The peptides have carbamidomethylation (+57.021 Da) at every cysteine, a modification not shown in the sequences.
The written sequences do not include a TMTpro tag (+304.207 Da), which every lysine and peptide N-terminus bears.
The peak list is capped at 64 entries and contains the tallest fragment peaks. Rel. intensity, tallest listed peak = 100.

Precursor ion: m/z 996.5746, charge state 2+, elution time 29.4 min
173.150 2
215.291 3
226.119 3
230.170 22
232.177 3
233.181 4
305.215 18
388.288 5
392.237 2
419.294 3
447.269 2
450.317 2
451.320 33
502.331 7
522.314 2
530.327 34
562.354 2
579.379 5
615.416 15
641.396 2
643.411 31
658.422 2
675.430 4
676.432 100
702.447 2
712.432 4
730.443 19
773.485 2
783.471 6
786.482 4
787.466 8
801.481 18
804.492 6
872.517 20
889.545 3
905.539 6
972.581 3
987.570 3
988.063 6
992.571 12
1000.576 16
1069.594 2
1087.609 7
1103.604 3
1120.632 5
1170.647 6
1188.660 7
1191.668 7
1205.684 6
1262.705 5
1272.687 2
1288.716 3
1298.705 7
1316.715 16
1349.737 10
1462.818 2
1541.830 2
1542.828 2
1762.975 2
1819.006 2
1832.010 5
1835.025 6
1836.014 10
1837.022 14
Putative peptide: PQISAAQSTQPQK
Confidence: near certain, 99%
Other possibilities: none
Formula: C74[13C]14H148N20[15N]4O27 | Monoisotopic mass: 1991.1297 Da | Mass error: +2.5 ppm | Bond coverage: 11 of 12 | Protein: Ubiquitin-associated protein 2 (UBAP2, Q5T6F2) | Species: Homo sapiens | Precursor neutral mass: 1991.135 Da | Order taken from the database: P1-Q2
Peak annotations: 226.119 is QP internal, 305.215 is intact tag, 451.320 is y1, 502.331 is a2, 530.327 is b2, 562.354 is y2-NH3, 579.379 is y2, 615.416 is a3, 643.411 is b3, 658.422 is y3-H2O, 676.432 is y3, 702.447 is a4, 712.432 is b4-H2O, 730.443 is b4, 773.485 is a5, 783.471 is b5-H2O, 786.482 is y4-H2O, 787.466 is y4-NH3, 801.481 is b5, 804.492 is y4, 872.517 is b6, 905.539 is y5, 972.581 is a7, 987.570 is p-H2O 2+, 988.063 is p-NH3 2+, 992.571 is y6, 1000.576 is b7, 1069.594 is b8-H2O, 1087.609 is b8, 1103.604 is y7-NH3, 1120.632 is y7, 1170.647 is b9-H2O, 1188.660 is b9, 1191.668 is y8, 1262.705 is y9, 1288.716 is a10, 1298.705 is b10-H2O, 1316.715 is b10, 1349.737 is y10, 1462.818 is y11, 1541.830 is b12, 1542.828 is b12 isotope

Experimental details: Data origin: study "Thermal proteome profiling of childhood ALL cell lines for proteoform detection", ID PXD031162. Taxon: Homo sapiens. The sample: material: cells; health: childhood B cell precursor acute lymphoblastic leukemia; extract: soluble protein after heat treatment; fraction: 56. The protease here was trypsin. The instrument in this experiment was Q Exactive HF; ions were fragmented by HCD.